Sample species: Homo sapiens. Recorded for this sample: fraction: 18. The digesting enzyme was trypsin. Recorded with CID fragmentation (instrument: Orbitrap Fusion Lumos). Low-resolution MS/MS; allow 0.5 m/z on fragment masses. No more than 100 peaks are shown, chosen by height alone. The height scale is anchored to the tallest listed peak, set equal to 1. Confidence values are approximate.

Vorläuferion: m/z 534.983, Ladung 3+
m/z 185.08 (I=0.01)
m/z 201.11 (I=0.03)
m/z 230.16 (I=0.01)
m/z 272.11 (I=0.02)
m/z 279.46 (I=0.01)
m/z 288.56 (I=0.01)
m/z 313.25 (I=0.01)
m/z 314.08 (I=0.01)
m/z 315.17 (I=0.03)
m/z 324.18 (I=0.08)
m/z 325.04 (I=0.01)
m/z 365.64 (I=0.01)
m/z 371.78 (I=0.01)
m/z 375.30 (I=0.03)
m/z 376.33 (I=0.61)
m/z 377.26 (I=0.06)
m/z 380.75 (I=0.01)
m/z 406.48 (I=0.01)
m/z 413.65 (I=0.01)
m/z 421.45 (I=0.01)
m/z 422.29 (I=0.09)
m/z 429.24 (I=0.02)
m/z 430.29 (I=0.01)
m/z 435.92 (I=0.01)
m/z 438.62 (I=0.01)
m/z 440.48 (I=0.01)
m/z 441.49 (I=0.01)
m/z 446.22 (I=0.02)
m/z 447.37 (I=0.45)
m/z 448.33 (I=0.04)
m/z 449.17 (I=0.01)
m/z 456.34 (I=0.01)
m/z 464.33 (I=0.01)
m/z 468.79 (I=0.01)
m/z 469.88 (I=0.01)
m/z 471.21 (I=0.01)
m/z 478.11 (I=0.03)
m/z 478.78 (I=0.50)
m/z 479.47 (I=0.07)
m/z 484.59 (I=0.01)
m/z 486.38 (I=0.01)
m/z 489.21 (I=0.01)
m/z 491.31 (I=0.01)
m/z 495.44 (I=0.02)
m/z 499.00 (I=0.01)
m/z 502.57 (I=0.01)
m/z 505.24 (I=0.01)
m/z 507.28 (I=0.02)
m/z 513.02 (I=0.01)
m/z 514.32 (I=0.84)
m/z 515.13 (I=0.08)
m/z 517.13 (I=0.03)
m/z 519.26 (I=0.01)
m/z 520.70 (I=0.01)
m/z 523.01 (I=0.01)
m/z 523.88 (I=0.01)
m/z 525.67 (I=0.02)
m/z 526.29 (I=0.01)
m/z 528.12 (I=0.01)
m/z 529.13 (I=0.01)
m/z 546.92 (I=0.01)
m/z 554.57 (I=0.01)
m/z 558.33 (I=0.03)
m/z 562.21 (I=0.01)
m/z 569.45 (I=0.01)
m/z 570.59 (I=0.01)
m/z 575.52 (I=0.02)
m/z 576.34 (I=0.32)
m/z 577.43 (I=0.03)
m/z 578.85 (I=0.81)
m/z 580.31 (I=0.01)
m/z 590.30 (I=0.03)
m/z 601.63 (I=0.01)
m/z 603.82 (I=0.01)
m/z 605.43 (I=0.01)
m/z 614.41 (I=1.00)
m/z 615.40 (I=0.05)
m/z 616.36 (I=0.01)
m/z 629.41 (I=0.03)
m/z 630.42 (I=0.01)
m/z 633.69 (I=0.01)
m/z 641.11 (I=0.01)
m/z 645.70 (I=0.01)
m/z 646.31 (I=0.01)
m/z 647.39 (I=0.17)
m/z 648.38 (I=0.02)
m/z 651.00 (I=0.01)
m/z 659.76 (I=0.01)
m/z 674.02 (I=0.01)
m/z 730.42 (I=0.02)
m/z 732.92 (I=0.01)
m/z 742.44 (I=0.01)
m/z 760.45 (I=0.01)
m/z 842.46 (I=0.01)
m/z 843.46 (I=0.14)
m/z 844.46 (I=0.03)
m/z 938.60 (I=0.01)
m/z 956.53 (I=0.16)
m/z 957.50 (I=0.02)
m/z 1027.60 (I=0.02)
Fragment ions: y1 +K[TMT6plex] 376.33 | y2 +A 447.37 | y3 +E 576.34 | y4 +A 647.39 | y4²⁺ 324.18 | b5 843.46 | b5²⁺ 422.29 | b6 +L 956.53 | b6²⁺ 478.78 | b7 +A 1027.60 | b7²⁺ 514.32 | b8²⁺ +E 578.85 | b9²⁺ +A 614.41 | y3-H2O 558.33 | y4-H2O 629.41 | y1 isotope 377.26 | y2 isotope 448.33 | y3 isotope 577.43 | y4-H2O isotope 630.42 | y4 isotope 648.38 | b5 isotope 844.46 | b6 isotope 957.50
Candidate: [TMT6plex]-EIEELLAEAK[TMT6plex]
Conf.: 99%
Runners-up: none in contention
Mods: a TMT 6/10/11-plex tag on the N-terminus and a TMT 6/10/11-plex tag on K10 | Elemental formula: C66[13C]8H125N13[15N]2O23 | Backbone bonds with an ion: 5 of 9 | Protein match: BTB/POZ domain-containing adapter for CUL3-mediated RhoA degradation protein 3 (KCTD10, Q9H3F6) | Position in protein: 104-113 | Observed mass: 1601.927 Da